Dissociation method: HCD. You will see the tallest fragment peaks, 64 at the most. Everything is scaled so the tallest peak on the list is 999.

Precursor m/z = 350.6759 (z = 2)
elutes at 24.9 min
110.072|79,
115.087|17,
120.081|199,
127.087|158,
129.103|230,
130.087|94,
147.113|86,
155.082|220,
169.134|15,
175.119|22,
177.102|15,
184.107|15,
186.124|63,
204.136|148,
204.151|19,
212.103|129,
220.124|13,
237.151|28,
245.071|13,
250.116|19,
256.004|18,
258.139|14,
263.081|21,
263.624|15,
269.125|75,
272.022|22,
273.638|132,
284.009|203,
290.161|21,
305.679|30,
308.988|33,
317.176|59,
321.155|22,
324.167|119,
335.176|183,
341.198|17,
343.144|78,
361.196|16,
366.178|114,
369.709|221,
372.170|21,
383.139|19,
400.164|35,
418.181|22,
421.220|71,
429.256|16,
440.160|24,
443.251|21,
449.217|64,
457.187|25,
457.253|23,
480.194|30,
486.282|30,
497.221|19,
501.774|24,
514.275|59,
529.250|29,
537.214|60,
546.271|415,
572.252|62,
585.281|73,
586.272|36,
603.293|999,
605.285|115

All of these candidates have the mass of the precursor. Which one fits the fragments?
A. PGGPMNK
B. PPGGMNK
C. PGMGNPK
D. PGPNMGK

Answer D: PGPNMGK.

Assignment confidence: very strong, 99%
What each peak is: 127.087 a2; 129.103 y1-H2O; 130.087 y1-NH3; 147.113 y1; 155.082 b2; 184.107 int(PN-CO); 186.124 y2-H2O; 204.136 y2; 212.103 int(PN); 269.125 int(GPN); 273.638 y5++; 335.176 y3; 343.144 int(PNM); 366.178 b4; 400.164 int(GPNM); 449.217 y4; 480.194 b5-NH3; 497.221 b5; 529.250 y5-NH3; 537.214 b6-NH3; 546.271 y5; 603.293 y6